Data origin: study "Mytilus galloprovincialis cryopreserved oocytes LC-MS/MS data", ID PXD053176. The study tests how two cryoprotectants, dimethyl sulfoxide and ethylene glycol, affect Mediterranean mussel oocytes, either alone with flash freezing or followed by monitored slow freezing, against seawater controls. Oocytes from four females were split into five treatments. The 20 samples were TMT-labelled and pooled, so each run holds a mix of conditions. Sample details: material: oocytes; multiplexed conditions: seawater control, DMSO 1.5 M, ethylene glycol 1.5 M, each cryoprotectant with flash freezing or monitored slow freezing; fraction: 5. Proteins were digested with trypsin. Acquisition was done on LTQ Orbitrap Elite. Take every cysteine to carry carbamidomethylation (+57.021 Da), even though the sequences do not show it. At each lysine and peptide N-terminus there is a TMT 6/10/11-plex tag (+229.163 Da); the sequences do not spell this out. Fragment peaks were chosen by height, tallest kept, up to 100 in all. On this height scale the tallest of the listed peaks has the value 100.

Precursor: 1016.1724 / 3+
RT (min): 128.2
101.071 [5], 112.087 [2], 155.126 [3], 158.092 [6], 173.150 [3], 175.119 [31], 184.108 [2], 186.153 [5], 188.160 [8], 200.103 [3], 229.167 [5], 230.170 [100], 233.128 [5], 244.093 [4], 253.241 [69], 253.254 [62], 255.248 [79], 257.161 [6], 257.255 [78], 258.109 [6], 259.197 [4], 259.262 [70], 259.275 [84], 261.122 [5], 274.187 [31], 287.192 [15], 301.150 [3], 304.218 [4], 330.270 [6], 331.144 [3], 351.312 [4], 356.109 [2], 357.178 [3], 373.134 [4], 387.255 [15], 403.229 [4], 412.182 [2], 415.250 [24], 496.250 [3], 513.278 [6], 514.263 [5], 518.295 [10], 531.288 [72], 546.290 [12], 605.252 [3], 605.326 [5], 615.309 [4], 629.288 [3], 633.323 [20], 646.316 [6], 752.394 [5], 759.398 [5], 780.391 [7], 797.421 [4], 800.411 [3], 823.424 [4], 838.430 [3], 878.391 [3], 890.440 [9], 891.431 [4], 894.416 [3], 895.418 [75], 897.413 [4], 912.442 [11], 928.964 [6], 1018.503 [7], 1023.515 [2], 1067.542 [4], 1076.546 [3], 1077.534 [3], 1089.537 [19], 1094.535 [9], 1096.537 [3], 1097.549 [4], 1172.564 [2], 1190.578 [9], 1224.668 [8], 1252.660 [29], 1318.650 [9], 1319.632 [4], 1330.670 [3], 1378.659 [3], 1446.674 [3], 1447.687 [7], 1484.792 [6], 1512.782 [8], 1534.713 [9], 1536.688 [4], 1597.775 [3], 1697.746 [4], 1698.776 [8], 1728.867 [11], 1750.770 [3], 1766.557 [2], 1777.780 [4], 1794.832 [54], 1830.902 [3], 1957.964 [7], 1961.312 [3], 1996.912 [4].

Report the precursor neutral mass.
3045.495 Da, the result of (m/z minus 1.00728) times 3.

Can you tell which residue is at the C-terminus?
Arginine (R).

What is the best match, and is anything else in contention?
#1 GQMSFDKPYSEQTAQMIDQEVR (confidence 99%)

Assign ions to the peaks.
175.119 is y1 +R; 274.187 is y2 +V; 403.229 is y3 +E; 531.288 is y4 +Q; 646.316 is y5 +D; 759.398 is y6 +I; 890.440 is y7 +M; 1018.503 is y8 +Q; 1089.537 is y9 +A; 1190.578 is y10 +T; 1318.650 is y11 +Q; 1447.687 is y12 +E; 1534.713 is y13 +S; 1794.832 is y15 +PY; 1076.546 is y16(2+) +K; 287.192 is b1 +G; 415.250 is b2 +Q; 546.290 is b3 +M; 633.323 is b4 +S; 780.391 is b5 +F; 895.418 is b6 +D; 1512.782 is b9 +KPY; 800.411 is b10(2+) +S; 1728.867 is b11 +E; 928.964 is b12(2+) +Q; 1957.964 is b13 +T; 158.092 is y1-NH3; 257.161 is y2-NH3; 513.278 is y4-H2O; 514.263 is y4-NH3; 629.288 is y5-NH3; 1172.564 is y10-H2O; 1067.542 is y16-H2O(2+); 615.309 is b4-H2O; 878.391 is b6-NH3; 1378.659 is b20-NH3(2+); 259.197 is a1; 387.255 is a2; 518.295 is a3; 605.326 is a4; 752.394 is a5; 1484.792 is a9; 200.103 is int(AQ); 233.128 is int(PY-CO); 244.093 is int(DQ); 258.109 is int(EQ); 261.122 is int(PY); 301.150 is int(QTA); 331.144 is int(AQM); 357.178 is int(IDQ); 373.134 is int(DQE); 605.252 is int(PYSEQ); 101.071 is immonium Q; 112.087 is immonium R-NH3; 230.170 is tag ion

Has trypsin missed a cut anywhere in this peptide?
Zero.

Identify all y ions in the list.
y1, y2, y3, y4, y5, y6, y7, y8, y9, y10, y11, y12, y13, y15 and y16.

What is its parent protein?
AFG3 family protein (MGAL_10B040840, A0A8B6DJM9), residues 662 to 683.